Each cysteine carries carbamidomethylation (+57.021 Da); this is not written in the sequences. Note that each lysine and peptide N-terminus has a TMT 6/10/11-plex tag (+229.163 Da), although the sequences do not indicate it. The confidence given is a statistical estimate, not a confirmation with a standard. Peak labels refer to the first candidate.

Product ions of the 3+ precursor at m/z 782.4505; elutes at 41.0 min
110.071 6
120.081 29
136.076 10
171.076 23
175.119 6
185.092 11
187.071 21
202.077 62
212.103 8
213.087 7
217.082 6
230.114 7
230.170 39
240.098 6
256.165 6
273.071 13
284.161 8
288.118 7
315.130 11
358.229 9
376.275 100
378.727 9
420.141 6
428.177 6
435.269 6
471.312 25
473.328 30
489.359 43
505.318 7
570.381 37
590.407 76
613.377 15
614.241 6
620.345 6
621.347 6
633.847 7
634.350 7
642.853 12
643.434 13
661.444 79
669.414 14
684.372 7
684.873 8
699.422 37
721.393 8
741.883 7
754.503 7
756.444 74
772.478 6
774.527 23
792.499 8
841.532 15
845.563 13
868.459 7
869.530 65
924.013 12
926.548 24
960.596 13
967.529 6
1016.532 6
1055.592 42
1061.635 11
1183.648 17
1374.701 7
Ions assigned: {"internal EG": 187.071, "internal QT-H2O": 212.103, "internal TD": 217.082, "internal QT": 230.114, "cleaved tag": 230.170, "internal ALA": 256.165, "internal TDA": 288.118, "internal GEQ": 315.130, "b2": 358.229, "y1": 376.275, "b3": 471.312, "y2": 489.359, "b4": 570.381, "y3": 590.407, "y4-H2O": 643.434, "y4": 661.444, "b5": 699.422, "b6": 756.444, "y5": 774.527, "a7": 841.532, "y6": 845.563, "b7": 869.530, "b8": 926.548, "y7": 960.596, "b9": 1055.592, "y8": 1061.635, "b10": 1183.648}
Rank 1: GALVEGIGEQTTDALATIK (0.99)
Molecular formula: C97[13C]8H179N23[15N]2O34
Precursor mass error: +1.8 ppm
Intensity explained: 67%
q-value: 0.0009
Source protein: 2,3-bisphosphoglycerate-independent phosphoglycerate mutase (gpmI, A0A411DTC7)
Order not fixed by the main ion series: G1-A2

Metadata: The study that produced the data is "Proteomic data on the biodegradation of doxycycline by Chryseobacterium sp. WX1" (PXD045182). Sample origin: Chryseobacterium sp. P567. Recorded for this sample: strain: WX1; material: cells; time: 24 h; medium: doxycycline degradation medium. Digestion enzyme: trypsin. Fragment spectra were generated by HCD and measured on Orbitrap Exploris 480.